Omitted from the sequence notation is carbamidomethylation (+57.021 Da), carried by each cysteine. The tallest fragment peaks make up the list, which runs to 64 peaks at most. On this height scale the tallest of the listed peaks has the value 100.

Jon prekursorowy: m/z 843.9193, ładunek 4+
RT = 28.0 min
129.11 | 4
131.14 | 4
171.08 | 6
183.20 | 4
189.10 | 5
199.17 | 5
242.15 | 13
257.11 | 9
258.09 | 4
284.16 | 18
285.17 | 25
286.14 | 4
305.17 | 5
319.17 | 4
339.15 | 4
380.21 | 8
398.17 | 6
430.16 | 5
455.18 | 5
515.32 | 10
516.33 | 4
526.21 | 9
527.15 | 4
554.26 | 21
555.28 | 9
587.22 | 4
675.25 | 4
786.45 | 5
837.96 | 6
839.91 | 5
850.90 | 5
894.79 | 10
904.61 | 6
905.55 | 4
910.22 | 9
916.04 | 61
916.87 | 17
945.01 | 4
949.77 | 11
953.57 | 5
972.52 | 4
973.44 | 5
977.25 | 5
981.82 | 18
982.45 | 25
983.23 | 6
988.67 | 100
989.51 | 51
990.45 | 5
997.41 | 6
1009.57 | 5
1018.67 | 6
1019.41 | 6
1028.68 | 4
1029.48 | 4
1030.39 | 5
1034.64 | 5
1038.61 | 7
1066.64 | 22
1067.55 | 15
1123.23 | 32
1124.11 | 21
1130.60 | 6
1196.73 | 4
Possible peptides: {"STIQPTPLQM[Oxidation]ELEEEIHQHQAQLCPITGK": "highly likely, 90%"}
Mass error: -0.3 ppm
Intensity explained: 27%
Backbone bonds with an ion: 10 of 28
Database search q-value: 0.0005
Measured neutral mass: 3371.648 Da
Marked peaks:
129.11 | 4 y1-H2O
131.14 | 4 unknown
171.08 | 6 b2-H2O
183.20 | 4 unknown
189.10 | 5 b2
199.17 | 5 unknown
242.15 | 13 unknown
257.11 | 9 unknown
258.09 | 4 unknown
284.16 | 18 b3-H2O
285.17 | 25 b3-NH3
286.14 | 4 unknown
305.17 | 5 y3
319.17 | 4 unknown
339.15 | 4 unknown
380.21 | 8 unknown
398.17 | 6 unknown
430.16 | 5 b4
455.18 | 5 unknown
515.32 | 10 y5
516.33 | 4 y5 13C
526.21 | 9 unknown
527.15 | 4 unknown
554.26 | 21 unknown
555.28 | 9 unknown
587.22 | 4 unknown
675.25 | 4 y6
786.45 | 5 unknown
837.96 | 6 unknown
839.91 | 5 unknown
850.90 | 5 unknown
894.79 | 10 unknown
904.61 | 6 unknown
905.55 | 4 unknown
910.22 | 9 unknown
916.04 | 61 y23³⁺
916.87 | 17 unknown
945.01 | 4 y16²⁺
949.77 | 11 y24³⁺
953.57 | 5 unknown
972.52 | 4 unknown
973.44 | 5 unknown
977.25 | 5 unknown
981.82 | 18 y25³⁺
982.45 | 25 unknown
983.23 | 6 unknown
988.67 | 100 unknown
989.51 | 51 unknown
990.45 | 5 unknown
997.41 | 6 unknown
1009.57 | 5 y17²⁺
1018.67 | 6 unknown
1019.41 | 6 unknown
1028.68 | 4 unknown
1029.48 | 4 unknown
1030.39 | 5 unknown
1034.64 | 5 unknown
1038.61 | 7 unknown
1066.64 | 22 unknown
1067.55 | 15 unknown
1123.23 | 32 unknown
1124.11 | 21 unknown
1130.60 | 6 y19²⁺
1196.73 | 4 unknown

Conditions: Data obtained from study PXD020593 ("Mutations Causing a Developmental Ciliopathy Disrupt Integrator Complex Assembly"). Organisms in this study: Drosophila melanogaster and Homo sapiens. Conditions of this sample: strain: S2. The enzyme used for digestion was trypsin. Mass spectrometer used: Orbitrap Fusion. The fragment scans are low resolution (about ±0.5 m/z).